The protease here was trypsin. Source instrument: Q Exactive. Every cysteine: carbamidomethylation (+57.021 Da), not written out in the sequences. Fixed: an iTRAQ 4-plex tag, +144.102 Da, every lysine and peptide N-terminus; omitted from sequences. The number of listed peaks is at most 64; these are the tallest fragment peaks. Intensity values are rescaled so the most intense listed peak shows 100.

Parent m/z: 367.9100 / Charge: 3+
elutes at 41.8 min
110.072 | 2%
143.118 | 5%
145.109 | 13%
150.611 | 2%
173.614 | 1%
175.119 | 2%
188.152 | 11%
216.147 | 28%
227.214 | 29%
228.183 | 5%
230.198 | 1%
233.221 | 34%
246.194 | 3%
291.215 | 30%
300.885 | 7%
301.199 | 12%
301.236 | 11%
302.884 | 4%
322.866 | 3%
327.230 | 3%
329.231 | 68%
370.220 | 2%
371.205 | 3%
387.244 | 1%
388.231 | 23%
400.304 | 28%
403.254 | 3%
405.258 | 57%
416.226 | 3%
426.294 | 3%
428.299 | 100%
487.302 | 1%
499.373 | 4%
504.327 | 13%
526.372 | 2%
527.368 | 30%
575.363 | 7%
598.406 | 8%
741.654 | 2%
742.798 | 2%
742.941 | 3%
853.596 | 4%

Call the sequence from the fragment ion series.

For precursor m/z 367.9100 and charge 3+: neutral mass 1100.708 Da.

In the y series, reading runs from the C-terminus and begins at water plus a proton (19.018):
y1 291.215: +272.197 = K(+144.10)
y2 405.258: +114.043 = N
y3 504.327: +99.069 = V
y4 575.363: +71.036 = A
Subtracting the last y ion from MH+: 526.35 = a stretch that the mass alone does not identify

Reading from the N-terminal end, the b series starts at a proton (1.007):
b1 216.147: +215.140 = A with the terminal +144.10
b2 329.231: +113.084 = L/I
b3 428.299: +99.068 = V
b4 527.368: +99.069 = V
b5 598.406: +71.038 = A
Whole peptide (MH+, less water) minus the last b ion: 485.30 = a stretch that the mass alone does not identify

The assignment is ALVVAVNK, and calculation gives its mass as 1100.716 Da. Telling L from I takes more than these masses.

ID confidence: 90%
Peaks accounted for:
- tag ion, 145.109
- a(1), 188.152
- b(1), 216.147
- y(1), 291.215
- a(2), 301.236
- b(2), 329.231
- y(2)-H2O, 387.244
- y(2)-NH3, 388.231
- a(3), 400.304
- y(2), 405.258
- b(3), 428.299
- y(3)-NH3, 487.302
- a(4), 499.373
- y(3), 504.327
- b(4), 527.368
- y(4), 575.363
- b(5), 598.406